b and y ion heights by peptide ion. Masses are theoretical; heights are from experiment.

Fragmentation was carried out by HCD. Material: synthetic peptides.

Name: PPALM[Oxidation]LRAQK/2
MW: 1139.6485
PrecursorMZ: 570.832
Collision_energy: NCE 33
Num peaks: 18
147.11 14 y1
195.11 7 b2
266.15 7 b3
275.17 1 y2
346.21 2 y3
379.23 5 b4
433.75 1 b8^2+
438.26 6 y7^2+
473.78 7 y8^2+
502.31 5 y4
522.31 100 y9^2+
526.27 2 b5
615.39 8 y5
762.43 8 y6
866.49 2 b8
875.51 11 y7
946.55 15 y8
1043.60 24 y9

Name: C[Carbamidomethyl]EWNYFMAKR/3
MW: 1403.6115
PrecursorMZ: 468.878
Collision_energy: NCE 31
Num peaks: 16
175.12 41 y1
253.15 5 y4^2+
290.08 26 b2
303.21 11 y2
326.68 10 y5^2+
374.25 52 y3
408.22 12 y6^2+
465.24 15 y7^2+
476.16 12 b3
505.29 100 y4
558.28 16 y8^2+
590.20 27 b4
652.36 75 y5
753.27 16 b5
815.42 26 y6
929.47 20 y7

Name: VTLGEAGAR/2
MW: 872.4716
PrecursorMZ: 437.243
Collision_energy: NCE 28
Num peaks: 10
175.12 3 y1
201.12 32 b2
303.18 6 y3
337.19 10 y7^2+
374.21 18 y4
387.71 5 y8^2+
503.26 12 y5
560.28 84 y6
673.36 100 y7
774.41 28 y8

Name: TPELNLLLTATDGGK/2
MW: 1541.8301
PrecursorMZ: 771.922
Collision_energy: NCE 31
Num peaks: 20
147.11 12 y1
199.11 45 b2
204.13 5 y2
261.16 37 y3
328.15 57 b3
376.18 22 y4
441.23 25 b4
477.23 26 y5
548.27 37 y6
555.28 26 b5
649.32 69 y7
668.36 27 b6
721.40 38 y14^2+
762.40 91 y8
781.45 11 b7
875.48 100 y9
988.57 48 y10
1102.61 73 y11
1215.69 35 y12
1344.74 26 y13

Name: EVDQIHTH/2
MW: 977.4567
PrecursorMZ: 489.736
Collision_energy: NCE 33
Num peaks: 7
156.08 100 y1
229.12 6 b2
257.12 31 y2
394.18 34 y3
507.27 17 y4
635.33 10 y5
750.35 42 y6

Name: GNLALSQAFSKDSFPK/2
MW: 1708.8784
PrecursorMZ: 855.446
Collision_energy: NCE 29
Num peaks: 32
147.11 9 y1
172.07 32 b2
244.17 92 y2
285.16 70 b3
356.19 55 b4
391.23 9 y3
469.28 19 b5
478.27 23 y4
556.31 7 b6
577.80 2 y10^2+
593.29 10 y5
621.31 17 y11^2+
660.33 3 b13^2+
677.85 22 y12^2+
684.37 6 b7
713.37 30 y13^2+
721.39 8 y6
755.40 12 b8
769.91 19 y14^2+
808.42 21 y7
826.94 4 y15^2+
902.47 3 b9
955.49 42 y8
989.51 2 b10
1026.53 44 y9
1154.58 31 y10
1232.63 16 b12
1241.62 100 y11
1319.66 6 b13
1354.70 50 y12
1425.74 23 y13
1466.73 28 b14

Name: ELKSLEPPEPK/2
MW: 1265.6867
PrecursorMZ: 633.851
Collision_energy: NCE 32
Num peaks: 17
147.11 7 y1
243.13 4 b2
244.17 59 y2
371.23 2 b3
458.26 10 b4
470.26 8 y4
512.79 22 y9^2+
567.31 100 y5
569.33 4 y10^2+
571.34 4 b5
696.36 11 y6
700.39 9 b6
809.44 14 y7
894.49 2 b8
896.47 47 y8
1023.54 7 b9
1024.57 15 y9

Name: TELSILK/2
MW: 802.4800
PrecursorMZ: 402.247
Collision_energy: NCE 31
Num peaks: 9
147.11 38 y1
231.10 78 b2
260.20 81 y2
344.18 2 b3
373.28 20 y3
431.21 3 b4
460.31 48 y4
573.40 100 y5
702.44 28 y6

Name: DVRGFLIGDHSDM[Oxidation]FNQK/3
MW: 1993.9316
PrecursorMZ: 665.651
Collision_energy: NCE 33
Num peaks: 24
147.11 47 y1
275.17 15 y2
344.69 5 b6^2+
371.20 7 b3
389.21 12 y3
511.72 19 y8^2+
536.28 5 y4
555.79 19 b10^2+
575.29 24 b5
597.75 5 y10^2+
599.30 34 b11^2+
656.82 76 b12^2+
683.32 7 y5
688.38 71 b6
730.34 43 b13^2+
798.35 14 y6
801.46 29 b7
803.87 22 b14^2+
858.48 49 b8
860.89 20 b15^2+
885.38 36 y7
924.92 8 b16^2+
973.51 100 b9
1110.57 6 b10

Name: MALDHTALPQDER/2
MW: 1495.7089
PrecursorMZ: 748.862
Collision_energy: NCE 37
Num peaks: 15
175.12 35 y1
203.08 24 b2
304.16 100 y2
419.19 5 y3
431.20 5 b4
533.77 6 y9^2+
568.25 11 b5
644.30 69 y5
740.34 11 b7
757.38 21 y6
828.42 65 y7
853.42 6 b8
929.47 56 y8
1066.53 22 y9
1181.55 19 y10